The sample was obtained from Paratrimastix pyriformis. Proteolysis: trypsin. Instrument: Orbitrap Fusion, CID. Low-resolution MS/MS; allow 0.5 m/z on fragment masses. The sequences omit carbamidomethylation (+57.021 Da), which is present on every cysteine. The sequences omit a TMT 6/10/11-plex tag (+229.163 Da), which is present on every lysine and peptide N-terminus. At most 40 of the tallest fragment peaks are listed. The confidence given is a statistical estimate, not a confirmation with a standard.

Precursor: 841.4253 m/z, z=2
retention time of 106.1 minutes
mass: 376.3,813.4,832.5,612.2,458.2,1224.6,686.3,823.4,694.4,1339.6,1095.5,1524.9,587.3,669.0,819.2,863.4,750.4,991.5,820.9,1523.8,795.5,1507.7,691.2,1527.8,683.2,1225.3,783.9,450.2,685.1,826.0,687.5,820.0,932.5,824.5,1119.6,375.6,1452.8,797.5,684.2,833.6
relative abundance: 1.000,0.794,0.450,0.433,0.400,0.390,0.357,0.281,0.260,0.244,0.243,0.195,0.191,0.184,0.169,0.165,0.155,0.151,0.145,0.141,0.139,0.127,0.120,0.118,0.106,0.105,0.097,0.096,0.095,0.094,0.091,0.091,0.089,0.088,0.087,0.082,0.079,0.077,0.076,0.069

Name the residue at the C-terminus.
That is arginine (R).

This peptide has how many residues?
11 residues in total.

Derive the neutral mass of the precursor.
1680.836 Da = 2 × (m/z − 1.00728).

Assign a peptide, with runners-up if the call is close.
LDEYLQQQMER
Confidence: 99%

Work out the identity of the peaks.
y5: 691.2
y6: 819.2
y7: 932.5
y8: 1095.5
y9: 1224.6
y10: 1339.6
b2: 458.2
b3: 587.3
b4: 750.4
b5: 863.4
b6: 991.5
b7: 1119.6
b10: 1507.7
prec-H2O²⁺: 832.5